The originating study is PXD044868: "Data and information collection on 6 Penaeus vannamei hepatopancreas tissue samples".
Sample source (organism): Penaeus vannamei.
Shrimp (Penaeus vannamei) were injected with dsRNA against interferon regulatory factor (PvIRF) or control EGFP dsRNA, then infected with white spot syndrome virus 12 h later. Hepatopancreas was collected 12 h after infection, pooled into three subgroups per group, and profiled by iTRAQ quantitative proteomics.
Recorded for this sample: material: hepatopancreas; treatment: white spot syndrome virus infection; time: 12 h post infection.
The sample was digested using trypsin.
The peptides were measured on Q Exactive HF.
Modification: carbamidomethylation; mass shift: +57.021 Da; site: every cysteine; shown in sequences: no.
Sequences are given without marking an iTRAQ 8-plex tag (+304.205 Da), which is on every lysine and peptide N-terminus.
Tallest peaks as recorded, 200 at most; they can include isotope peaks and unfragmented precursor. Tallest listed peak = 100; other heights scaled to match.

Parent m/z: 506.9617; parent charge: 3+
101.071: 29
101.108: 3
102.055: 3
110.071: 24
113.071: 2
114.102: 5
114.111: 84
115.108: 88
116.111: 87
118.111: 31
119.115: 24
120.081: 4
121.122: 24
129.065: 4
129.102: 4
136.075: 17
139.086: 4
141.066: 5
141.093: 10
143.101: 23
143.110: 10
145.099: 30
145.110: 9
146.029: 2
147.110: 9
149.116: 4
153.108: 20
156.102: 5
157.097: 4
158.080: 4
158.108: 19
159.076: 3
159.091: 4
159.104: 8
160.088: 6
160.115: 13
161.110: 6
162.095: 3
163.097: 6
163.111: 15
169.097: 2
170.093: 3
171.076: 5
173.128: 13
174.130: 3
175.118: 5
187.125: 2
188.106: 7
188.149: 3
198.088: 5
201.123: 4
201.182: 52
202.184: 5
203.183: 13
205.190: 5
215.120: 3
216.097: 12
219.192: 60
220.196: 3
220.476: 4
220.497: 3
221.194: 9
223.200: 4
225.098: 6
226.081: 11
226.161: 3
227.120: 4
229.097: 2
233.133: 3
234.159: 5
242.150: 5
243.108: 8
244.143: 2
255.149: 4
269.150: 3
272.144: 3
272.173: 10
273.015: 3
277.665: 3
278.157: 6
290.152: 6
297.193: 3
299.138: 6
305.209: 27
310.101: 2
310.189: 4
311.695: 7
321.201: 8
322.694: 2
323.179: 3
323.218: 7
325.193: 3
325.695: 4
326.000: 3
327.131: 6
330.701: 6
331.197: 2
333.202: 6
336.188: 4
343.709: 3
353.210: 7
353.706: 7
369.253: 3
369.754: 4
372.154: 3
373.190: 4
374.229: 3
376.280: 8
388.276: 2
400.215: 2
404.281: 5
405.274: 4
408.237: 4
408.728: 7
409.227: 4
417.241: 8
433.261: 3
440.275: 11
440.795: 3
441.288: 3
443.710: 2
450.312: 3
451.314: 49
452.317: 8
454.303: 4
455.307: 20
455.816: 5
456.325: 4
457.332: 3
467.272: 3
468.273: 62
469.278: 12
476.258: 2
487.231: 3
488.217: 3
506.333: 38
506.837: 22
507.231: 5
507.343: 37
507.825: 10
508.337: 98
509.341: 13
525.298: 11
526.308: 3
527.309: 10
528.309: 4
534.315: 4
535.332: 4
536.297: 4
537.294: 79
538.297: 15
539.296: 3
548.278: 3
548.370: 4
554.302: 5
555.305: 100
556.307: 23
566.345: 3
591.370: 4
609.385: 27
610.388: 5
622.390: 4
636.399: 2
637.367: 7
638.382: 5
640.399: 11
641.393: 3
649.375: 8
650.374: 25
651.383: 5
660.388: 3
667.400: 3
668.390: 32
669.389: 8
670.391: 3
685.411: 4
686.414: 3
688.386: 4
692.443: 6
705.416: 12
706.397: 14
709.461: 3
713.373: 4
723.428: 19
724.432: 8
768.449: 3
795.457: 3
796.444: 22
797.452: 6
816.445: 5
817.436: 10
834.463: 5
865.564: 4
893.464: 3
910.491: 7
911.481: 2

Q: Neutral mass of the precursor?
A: With 1.00728 as the proton mass, (m/z − 1.00728) × 3 = 1517.863 Da.

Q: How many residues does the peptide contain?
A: 8 residues.

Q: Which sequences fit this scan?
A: YSIQNTGK
Confidence: near certain
Could also be: nothing close

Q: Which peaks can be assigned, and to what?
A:
y1: 451.314
y1²⁺: 226.161
y3: 609.385
y4: 723.428
y7²⁺: 526.308
b1: 468.273
b2: 555.305
b3: 668.390
b4: 796.444
b5: 910.491
y3-H2O: 591.370
y4-H2O: 705.416
y4-NH3: 706.397
y4-H2O²⁺: 353.210
y4-NH3²⁺: 353.706
y5-NH3: 834.463
y5-H2O²⁺: 417.241
b2-H2O: 537.294
b3-H2O: 650.374
b5-NH3: 893.464
a1: 440.275
a2: 527.309
a3: 640.399
a4: 768.449
internal TG-H2O: 141.066
internal TG: 159.076
internal SI-CO: 173.128
internal NT-H2O: 198.088
internal SI: 201.123
internal NT: 216.097
internal IQ: 242.150
internal QN: 243.108
immonium Q: 101.071
immonium Y: 136.075
tag ion: 305.209
reporter ion: 114.102
reporter ion: 114.111
reporter ion: 115.108
reporter ion: 116.111
reporter ion: 118.111
reporter ion: 119.115
reporter ion: 121.122
internal SI-CO+i: 174.130
y1+i: 452.317
b1+i: 469.278
a2+i: 528.309
b2-H2O+i: 538.297
b2-H2O+2i: 539.296
b2+i: 556.307
y3+i: 610.388
b3-H2O+i: 651.383
b3+i: 669.389
b3+2i: 670.391
y4+i: 724.432
b4+i: 797.452

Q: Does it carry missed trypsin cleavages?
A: Missed sites: 0.